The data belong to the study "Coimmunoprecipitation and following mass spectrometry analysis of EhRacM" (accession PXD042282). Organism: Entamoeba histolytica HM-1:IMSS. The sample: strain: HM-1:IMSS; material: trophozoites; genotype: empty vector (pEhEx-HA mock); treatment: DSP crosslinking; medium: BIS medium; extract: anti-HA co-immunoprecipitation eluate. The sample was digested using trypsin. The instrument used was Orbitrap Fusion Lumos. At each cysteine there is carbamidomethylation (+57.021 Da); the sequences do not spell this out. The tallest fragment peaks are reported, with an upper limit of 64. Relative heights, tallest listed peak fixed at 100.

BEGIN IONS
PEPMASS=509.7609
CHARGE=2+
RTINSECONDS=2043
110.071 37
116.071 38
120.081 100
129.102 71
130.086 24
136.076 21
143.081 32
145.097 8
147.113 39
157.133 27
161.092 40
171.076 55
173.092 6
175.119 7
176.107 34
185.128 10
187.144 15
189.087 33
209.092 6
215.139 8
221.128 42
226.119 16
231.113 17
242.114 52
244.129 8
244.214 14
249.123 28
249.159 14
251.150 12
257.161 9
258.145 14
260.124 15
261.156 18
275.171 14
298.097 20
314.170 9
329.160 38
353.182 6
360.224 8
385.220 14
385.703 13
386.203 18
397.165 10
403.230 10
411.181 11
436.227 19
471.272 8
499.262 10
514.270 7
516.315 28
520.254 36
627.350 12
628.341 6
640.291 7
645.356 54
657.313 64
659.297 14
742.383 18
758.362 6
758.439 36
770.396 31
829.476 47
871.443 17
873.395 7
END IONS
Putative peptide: FTIHCVNK
Conf.: secure
Competing matches: none
Molecular formula: C45H71N13O12S | Theoretical neutral mass: 1017.5066 Da | Bond coverage: 7 of 7 | Source protein: Filamin 2, putative (EHI_104630, C4LZ72) | Location: 372-379 | Protein's organism: Entamoeba histolytica | Residues the ladder does not order: none
Peak annotations: 120.081 is imm F; 129.102 is y1-H2O; 657.313 is y5; 221.128 is a2; 147.113 is y1; 329.160 is y5(2+); 110.071 is imm H; 520.254 is y4; 770.396 is y6; 249.123 is b2; 130.086 is y1-NH3; 436.227 is y7(2+); 261.156 is y2; 871.443 is y7; 231.113 is b2-H2O; 659.297 is b5; 385.703 is y6(2+); 411.181 is internal-IHC; 397.165 is internal-HCV; 499.262 is b4; 360.224 is y3; 471.272 is a4; 244.129 is y2-NH3; 640.291 is y5-NH3; 758.362 is b6
Likely co-fragmented peptide: STAIELQQK, 2+, precursor 509.28. Ions: 189.087 is b2; 260.124 is b3; 275.171 is y2; 403.230 is y3; 516.315 is y4; 645.356 is y5; 758.439 is y6; 829.476 is y7